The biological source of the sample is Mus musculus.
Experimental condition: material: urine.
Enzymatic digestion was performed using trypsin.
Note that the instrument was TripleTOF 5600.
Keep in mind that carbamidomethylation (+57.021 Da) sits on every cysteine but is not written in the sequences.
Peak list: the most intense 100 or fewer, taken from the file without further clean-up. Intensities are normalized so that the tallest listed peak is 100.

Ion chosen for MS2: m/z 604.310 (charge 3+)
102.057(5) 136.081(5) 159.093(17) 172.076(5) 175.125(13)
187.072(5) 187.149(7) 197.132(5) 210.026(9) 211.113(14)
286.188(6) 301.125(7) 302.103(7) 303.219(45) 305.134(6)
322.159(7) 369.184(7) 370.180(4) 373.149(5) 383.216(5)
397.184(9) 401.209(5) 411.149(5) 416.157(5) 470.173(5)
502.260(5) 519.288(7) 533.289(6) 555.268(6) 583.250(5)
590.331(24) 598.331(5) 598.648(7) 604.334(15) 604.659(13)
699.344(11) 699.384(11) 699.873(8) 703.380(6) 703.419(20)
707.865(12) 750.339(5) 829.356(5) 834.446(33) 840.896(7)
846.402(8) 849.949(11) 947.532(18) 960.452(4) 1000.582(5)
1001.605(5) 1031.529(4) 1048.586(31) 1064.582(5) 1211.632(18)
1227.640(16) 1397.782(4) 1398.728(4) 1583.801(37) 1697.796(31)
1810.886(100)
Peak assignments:
m/z 303.219: y2
m/z 519.288: y4
m/z 590.331: y5
m/z 703.419: y6
m/z 834.446: y7
m/z 947.532: y8
m/z 1048.586: y9
m/z 1211.632: y10
m/z 1583.801: y13
m/z 286.188: y2-NH3
m/z 401.209: y3-NH3
m/z 502.260: y4-NH3
m/z 840.896: y14-NH3++
m/z 583.250: b5-NH3
m/z 960.452: b8-NH3
m/z 598.648: precursor-NH3+++
m/z 187.072: internal-GE
m/z 159.093: imm(W)
Proposed peptides:
1. INGEWYTIMLATDKR (confident)
Elemental formula: C81H127N21O24S | Explained intensity: 41% | Cleavages seen: 9 of 14 | Neutral mass: 1809.908 Da | Residues the ladder does not order: I1-N2, G3-W5, T12-D13, K14-R15